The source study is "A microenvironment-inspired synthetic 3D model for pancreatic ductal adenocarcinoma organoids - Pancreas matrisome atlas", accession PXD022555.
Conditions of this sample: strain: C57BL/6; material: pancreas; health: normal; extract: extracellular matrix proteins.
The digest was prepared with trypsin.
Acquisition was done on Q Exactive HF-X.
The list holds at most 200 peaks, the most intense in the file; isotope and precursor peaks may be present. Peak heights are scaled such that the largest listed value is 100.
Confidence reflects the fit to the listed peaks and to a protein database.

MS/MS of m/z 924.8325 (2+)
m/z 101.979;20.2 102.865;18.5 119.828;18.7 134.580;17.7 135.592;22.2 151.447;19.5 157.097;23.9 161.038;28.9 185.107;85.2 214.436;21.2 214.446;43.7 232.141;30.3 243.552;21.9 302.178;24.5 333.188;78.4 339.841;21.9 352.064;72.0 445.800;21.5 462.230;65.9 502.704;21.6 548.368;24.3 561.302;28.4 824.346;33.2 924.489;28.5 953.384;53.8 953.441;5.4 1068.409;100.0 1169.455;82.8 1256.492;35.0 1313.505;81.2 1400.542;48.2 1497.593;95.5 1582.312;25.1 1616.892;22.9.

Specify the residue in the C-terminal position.
R, that is, arginine.

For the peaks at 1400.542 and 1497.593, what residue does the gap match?
The residue matching the gap of 97.051 is proline (P), residue mass 97.053.

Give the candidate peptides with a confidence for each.
* SC(+45.99)DPSGSTDEC(+45.99)NVETGR (very strong)

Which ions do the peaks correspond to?
* 232.141 = y2
* 333.188 = y3
* 352.064 = b3
* 462.230 = y4
* 561.302 = y5
* 824.346 = y7
* 953.384 = y8
* 1068.409 = y9
* 1169.455 = y10
* 1256.492 = y11
* 1313.505 = y12
* 1400.542 = y13
* 1497.593 = y14

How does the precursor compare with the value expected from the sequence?
The computed m/z is 924.8288; the error is therefore +4.0 ppm.

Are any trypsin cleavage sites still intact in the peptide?
The peptide contains none.